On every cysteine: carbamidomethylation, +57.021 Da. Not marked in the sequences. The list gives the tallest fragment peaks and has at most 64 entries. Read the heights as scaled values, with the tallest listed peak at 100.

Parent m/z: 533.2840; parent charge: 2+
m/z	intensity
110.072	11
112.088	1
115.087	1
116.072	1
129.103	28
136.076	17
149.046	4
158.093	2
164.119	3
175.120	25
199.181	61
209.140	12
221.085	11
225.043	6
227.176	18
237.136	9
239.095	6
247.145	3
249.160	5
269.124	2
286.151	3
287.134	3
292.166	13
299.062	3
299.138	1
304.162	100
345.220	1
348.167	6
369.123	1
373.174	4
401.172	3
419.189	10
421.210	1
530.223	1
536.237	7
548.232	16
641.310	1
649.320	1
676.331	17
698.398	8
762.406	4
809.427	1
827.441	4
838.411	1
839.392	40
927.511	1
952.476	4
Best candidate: IIYKEN(deam)ER
Reliability: confident
PTMs: deamidation on N6
Molecular formula: C47H76N12O16
Backbone bonds with an ion: 7 of 7
Protein match: Complement factor H (CFH, P08603)
Location: 225-232
Measured neutral mass: 1064.553 Da
Marked peaks: y2 at 304.16 | a2 at 199.18 | y6 at 839.39 | y1 at 175.12 | b2 at 227.18 | imm Y at 136.08 | y5 at 676.33 | y4 at 548.23 | internal-YK at 292.17 | y3 at 419.19 | internal-YKEN(deam) at 536.24 | y7 at 952.48 | b6 at 762.41 | internal-KEN(deam) at 373.17 | y2-17 at 287.13 | y2-18 at 286.15 | y1-17 at 158.09 | y4-18 at 530.22 | internal-YKE at 421.21 | imm R-17 at 112.09

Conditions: The sample material stems from Homo sapiens. The sample was digested using trypsin. Fragmentation: HCD.